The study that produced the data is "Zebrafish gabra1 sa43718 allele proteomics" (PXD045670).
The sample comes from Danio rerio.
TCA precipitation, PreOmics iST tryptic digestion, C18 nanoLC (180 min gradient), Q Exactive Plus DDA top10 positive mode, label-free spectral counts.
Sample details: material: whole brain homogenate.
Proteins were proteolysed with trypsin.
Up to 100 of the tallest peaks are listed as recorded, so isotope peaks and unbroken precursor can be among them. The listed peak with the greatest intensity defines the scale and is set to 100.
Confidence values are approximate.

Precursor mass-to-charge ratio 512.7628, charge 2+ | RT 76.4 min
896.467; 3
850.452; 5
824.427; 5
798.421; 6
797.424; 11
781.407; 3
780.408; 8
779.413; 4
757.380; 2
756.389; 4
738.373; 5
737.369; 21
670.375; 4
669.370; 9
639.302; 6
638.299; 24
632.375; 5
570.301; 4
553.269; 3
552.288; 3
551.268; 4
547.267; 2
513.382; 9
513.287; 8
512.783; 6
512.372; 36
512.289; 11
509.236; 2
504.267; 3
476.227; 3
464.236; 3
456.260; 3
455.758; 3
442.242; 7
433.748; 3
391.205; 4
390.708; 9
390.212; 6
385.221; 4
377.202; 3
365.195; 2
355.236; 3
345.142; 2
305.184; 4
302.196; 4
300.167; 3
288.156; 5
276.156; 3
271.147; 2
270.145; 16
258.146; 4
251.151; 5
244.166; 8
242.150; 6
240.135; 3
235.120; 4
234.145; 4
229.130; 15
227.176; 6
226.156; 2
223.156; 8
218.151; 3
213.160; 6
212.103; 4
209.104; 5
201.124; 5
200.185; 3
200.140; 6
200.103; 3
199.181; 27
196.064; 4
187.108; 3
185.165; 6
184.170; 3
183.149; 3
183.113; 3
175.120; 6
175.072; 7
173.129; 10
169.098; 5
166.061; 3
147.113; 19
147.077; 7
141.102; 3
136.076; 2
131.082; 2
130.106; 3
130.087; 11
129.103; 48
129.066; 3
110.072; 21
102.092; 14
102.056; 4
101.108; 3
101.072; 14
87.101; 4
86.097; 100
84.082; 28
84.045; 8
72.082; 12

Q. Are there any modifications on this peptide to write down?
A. No, none to report.

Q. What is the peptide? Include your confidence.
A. {"SSIVSSSTEK": 0.99}

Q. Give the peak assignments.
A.
72.08 → Imm-V
84.05 → Imm-E-H2O
84.08 → Imm-K-NH3
86.10 → Imm-L/I
87.10 → Imm-L/I 13C
101.11 → Imm-K
102.06 → Imm-E
129.10 → y1-H2O
130.09 → y1-NH3
130.11 → y1-H2O 13C
147.08 → a2
147.11 → y1
175.07 → b2
258.15 → y2-H2O
270.15 → b3-H2O
271.15 → b3-H2O 13C
276.16 → y2
288.16 → b3
377.20 → y3
464.24 → y4
551.27 → y5
638.30 → y6
639.30 → y6 13C
737.37 → y7
738.37 → y7 13C
850.45 → y8